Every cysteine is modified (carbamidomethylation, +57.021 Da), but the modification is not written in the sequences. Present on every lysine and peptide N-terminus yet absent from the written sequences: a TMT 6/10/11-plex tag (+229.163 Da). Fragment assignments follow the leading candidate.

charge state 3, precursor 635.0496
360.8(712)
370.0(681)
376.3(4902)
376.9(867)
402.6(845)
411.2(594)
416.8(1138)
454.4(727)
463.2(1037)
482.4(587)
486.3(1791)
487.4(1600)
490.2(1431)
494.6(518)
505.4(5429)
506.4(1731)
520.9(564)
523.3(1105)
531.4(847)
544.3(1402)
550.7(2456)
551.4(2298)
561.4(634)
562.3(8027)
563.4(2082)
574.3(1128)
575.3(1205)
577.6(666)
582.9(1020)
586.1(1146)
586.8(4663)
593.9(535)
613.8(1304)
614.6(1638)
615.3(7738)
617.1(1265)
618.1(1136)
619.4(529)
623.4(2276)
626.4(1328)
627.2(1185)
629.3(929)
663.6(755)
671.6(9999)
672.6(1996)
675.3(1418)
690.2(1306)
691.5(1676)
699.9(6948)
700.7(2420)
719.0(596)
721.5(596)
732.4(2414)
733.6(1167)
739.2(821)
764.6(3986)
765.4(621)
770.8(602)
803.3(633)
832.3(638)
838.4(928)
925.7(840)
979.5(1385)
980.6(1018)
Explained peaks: 376.3 y1; 505.4 y2; 562.3 y3; 675.3 y4; 732.4 y5; 523.3 y8²⁺; 486.3 b7²⁺; 586.8 b9²⁺; 615.3 b10²⁺; 671.6 b11²⁺; 699.9 b12²⁺; 764.6 b13²⁺; 544.3 y3-H2O; 629.3 precursor-H2O³⁺; 506.4 y2 M+1; 563.4 y3 M+1; 733.6 y5 M+1
Proposed peptides:
#1 LSFIPAIEAGIGEK, probability 99%
Modified residues: only the fixed ones | Formula: C83[13C]8H149N17[15N]2O24 | Calculated monoisotopic mass: 1902.1232 Da | Error: +2.0 ppm | Bond coverage: 7 of 13 | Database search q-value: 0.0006 | Taxon: Paratrimastix pyriformis | Measured neutral mass: 1902.127 Da | Order not shown by the fragments: L1-A6, E8-A9

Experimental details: This one is from Paratrimastix pyriformis. Sample conditions: material: cells; tmt channels: differential centrifugation subcellular fractions (LOPIT). Cleaved with trypsin. MS2 spectra: CID, acquired on Orbitrap Fusion. MS2 resolution: low (0.5 m/z tolerance).